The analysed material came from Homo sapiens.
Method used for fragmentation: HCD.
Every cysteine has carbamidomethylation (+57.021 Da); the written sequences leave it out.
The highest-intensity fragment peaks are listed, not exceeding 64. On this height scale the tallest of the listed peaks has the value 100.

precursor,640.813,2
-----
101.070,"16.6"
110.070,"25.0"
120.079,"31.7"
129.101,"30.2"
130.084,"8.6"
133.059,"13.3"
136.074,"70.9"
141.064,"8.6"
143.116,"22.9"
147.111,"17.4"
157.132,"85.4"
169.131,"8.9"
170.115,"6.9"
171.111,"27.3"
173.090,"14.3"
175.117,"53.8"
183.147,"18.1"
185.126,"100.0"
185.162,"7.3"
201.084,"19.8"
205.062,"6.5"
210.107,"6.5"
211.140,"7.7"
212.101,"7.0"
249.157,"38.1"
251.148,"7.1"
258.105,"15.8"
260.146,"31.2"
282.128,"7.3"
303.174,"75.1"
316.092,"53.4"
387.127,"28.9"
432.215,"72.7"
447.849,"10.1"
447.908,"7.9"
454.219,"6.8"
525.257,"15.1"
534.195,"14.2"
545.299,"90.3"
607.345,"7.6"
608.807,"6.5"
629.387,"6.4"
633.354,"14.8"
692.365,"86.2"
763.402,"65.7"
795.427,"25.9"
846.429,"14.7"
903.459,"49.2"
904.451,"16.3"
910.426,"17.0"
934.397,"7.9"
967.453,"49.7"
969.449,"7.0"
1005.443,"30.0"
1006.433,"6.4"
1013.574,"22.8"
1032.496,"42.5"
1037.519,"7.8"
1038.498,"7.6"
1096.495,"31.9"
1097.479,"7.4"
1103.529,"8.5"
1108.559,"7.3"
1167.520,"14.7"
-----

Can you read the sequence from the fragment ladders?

Precursor at m/z 640.813 and 2+, hence neutral mass 1279.611 Da.

y ions: C-terminus first, starting mass water plus a proton (19.018):
y1 175.117: +156.099 = R
y2 303.174: +128.057 = Q
y3 432.215: +129.041 = E
y4 545.299: +113.084 = L/I
y5 692.365: +147.066 = F
y6 763.402: +71.037 = A
y7 910.426: +147.024 = M(+15.99)
y8 967.453: +57.027 = G
y9 1096.495: +129.042 = E
Last y ion to MH+: 184.12 = a gap consistent with A + L/I

From these steps alone: {184.12}EGM[Oxidation]AFLEQR. Leu and Ile weigh the same, so both are written L.

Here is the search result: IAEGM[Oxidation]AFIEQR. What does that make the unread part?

184.12: IA, 184.121 by calculation
The peptide's calculated mass is 1279.623 Da.

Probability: 0.99
Peak assignments: [(175.117, "y_1"), (303.174, "y_2"), (432.215, "y_3"), (545.299, "y_4"), (692.365, "y_5"), (763.402, "y_6"), (910.426, "y_7"), (967.453, "y_8"), (1096.495, "y_9"), (185.126, "b_2"), (903.459, "y_8-CH4SO"), (1032.496, "y_9-CH4SO"), (1103.529, "y_10-CH4SO"), (525.257, "b_6-CH4SO"), (157.132, "a_2"), (173.090, "AE-CO internal"), (201.084, "AE internal"), (205.062, "GM[Oxidation] internal"), (258.105, "EQ internal"), (101.070, "imm Q"), (120.079, "imm F")]